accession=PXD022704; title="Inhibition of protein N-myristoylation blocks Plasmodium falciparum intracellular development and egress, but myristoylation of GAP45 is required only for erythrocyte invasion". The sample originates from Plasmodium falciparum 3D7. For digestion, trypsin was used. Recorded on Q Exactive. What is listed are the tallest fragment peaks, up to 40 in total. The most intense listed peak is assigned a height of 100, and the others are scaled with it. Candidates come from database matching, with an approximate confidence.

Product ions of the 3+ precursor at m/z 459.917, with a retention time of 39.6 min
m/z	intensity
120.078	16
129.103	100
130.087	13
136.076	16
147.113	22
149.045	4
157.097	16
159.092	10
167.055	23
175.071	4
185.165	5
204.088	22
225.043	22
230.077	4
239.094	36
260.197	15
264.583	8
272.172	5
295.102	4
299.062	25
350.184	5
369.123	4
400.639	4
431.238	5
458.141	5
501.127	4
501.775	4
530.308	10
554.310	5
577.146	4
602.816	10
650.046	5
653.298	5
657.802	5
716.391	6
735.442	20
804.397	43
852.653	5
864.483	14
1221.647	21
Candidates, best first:
1) GVNDKETNFLLK - almost certain
Mods: none
Molecular formula: C61H100N16O20
Matched intensity: 44%
Cleavages seen: 6 of 11
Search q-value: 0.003
Protein match: Putative cell division cycle ATPase (PF07_0047, P46468)
Organism: Plasmodium falciparum
What each peak is:
| m/z | ion |
|---|---|
| 129.103 | a2 |
| 147.113 | y1 |
| 1221.647 | y10 |
| 735.442 | y6 |
| 157.097 | b2 |
| 260.197 | y2 |
| 864.483 | y7 |
| 130.087 | y1-NH3 |
| 602.816 | y10-NH3++ |
| 554.310 | y9++ |
| 230.077 | int ND |